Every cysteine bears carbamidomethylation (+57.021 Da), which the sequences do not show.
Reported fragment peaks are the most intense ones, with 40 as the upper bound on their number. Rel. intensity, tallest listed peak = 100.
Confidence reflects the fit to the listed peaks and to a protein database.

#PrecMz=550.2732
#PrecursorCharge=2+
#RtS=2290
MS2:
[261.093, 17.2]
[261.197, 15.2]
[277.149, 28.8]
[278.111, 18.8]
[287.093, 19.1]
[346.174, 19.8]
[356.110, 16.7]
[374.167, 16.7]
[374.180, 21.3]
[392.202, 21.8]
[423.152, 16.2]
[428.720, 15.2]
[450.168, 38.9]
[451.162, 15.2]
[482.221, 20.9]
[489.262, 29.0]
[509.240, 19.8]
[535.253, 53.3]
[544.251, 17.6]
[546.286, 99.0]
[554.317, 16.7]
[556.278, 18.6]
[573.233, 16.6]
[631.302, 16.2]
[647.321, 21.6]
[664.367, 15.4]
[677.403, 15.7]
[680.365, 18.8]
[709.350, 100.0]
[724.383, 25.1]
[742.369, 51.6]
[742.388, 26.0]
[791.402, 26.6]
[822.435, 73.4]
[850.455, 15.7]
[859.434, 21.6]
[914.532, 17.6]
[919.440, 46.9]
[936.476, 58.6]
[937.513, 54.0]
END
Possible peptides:
1. YNLYGNDLK, probability 99%
Modified residues: none | Mass error: -2.5 ppm | Share of listed intensity explained: 39% | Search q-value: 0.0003 | Observed mass: 1098.532 Da
What each peak is: {"y_6": 709.35, "y_5": 546.29, "y_7": 822.44, "y_8": 936.48, "y_8-NH3": 919.44, "y_4": 489.26, "y_6-H2O++": 346.17, "b_2": 278.11, "b_3-NH3": 374.17}

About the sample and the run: The enzyme used for digestion was trypsin. The instrument was timsTOF Pro.